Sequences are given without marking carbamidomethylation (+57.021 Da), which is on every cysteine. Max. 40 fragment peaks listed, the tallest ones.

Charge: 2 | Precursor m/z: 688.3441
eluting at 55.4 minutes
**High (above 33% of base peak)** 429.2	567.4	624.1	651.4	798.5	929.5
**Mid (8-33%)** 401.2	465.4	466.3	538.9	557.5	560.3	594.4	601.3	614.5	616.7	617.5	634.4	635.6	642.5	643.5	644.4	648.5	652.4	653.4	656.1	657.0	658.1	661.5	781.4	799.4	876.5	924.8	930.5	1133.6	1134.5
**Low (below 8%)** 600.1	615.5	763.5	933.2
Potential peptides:
1. EIGFMFGQYKR	99%
Elemental formula: C64H94N16O16S | Monoisotopic mass: 1374.6754 Da
Fragment ions:
429.2,b4-H2O
465.4,y7^2+
466.3,y3
538.9,y8^2+
560.3,b5-H2O
567.4,y9^2+
594.4,y4
601.3,b10^2+
624.1,y10^2+
634.4,y5-NH3
651.4,y5
652.4,y5 iso1
798.5,y6
799.4,y6 iso1
929.5,y7
930.5,y7 iso1
1133.6,y9
1134.5,y9 iso1

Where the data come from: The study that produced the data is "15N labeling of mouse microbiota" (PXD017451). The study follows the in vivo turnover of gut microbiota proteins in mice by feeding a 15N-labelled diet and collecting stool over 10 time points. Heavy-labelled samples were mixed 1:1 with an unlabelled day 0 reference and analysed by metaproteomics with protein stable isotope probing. The sample: organism: Mus musculus gut microbiota; material: stool; treatment: 15N-labelled diet; mixture: labelled sample plus unlabelled day 0 reference. The protease here was trypsin. MS/MS on LTQ Orbitrap Elite, fragmentation by CID. Fragments were measured at unit resolution, so match them within 0.5 m/z.